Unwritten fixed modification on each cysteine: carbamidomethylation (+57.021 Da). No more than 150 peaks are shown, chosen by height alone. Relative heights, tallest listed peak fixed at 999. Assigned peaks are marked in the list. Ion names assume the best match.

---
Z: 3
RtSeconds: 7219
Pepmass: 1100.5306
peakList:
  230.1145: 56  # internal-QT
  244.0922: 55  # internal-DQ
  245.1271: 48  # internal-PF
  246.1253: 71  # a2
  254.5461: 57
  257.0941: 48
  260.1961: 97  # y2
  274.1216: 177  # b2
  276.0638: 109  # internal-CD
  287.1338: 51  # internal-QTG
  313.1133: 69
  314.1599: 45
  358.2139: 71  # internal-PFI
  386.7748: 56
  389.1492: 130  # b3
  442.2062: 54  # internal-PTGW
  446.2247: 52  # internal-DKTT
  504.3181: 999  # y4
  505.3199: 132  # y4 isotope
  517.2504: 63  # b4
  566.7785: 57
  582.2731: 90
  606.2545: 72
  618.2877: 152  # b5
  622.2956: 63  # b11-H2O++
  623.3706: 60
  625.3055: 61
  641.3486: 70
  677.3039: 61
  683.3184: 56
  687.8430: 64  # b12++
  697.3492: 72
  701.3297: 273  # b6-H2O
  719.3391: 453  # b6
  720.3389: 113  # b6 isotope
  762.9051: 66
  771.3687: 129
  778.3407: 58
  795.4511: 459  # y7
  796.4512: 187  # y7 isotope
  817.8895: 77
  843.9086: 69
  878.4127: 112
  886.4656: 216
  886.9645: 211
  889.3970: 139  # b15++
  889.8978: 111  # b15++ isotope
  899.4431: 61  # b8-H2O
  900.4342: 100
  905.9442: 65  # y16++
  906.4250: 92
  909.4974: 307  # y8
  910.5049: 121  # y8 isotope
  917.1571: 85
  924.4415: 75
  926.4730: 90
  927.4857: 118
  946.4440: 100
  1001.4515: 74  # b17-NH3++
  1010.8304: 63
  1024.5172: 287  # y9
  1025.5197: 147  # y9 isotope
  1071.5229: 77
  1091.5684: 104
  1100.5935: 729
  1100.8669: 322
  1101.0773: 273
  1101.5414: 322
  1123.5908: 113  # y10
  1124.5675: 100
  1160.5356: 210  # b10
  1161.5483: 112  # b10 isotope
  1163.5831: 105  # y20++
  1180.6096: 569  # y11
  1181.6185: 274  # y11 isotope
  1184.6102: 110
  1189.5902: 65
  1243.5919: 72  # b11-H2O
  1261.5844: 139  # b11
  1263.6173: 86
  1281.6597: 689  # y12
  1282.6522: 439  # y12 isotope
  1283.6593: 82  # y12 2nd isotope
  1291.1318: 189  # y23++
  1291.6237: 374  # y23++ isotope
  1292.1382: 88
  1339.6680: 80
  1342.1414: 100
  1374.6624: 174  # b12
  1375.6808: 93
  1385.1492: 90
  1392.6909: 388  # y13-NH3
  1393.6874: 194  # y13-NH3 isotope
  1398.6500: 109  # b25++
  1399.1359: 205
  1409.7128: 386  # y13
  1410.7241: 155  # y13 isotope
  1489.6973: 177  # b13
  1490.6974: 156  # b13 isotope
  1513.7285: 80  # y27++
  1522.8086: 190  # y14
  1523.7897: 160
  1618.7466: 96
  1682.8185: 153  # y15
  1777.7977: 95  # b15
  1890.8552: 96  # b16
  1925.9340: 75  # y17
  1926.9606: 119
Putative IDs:
1. LCDKTTPTGWTLDQCIQTGVDNPGHPFIK, 0.99
Mods: only the fixed ones; Molecular formula: C144H223N39O46S2; Precursor error: -1.5 ppm; Bonds covered: 21 of 28; Order not fixed by the main ion series: L1-C2, P7-G9, P23-H25, P26-F27, I28-K29

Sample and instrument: Species listed for the study: Homo sapiens and Mus musculus. Proteolysis: trypsin. Instrument: Q Exactive.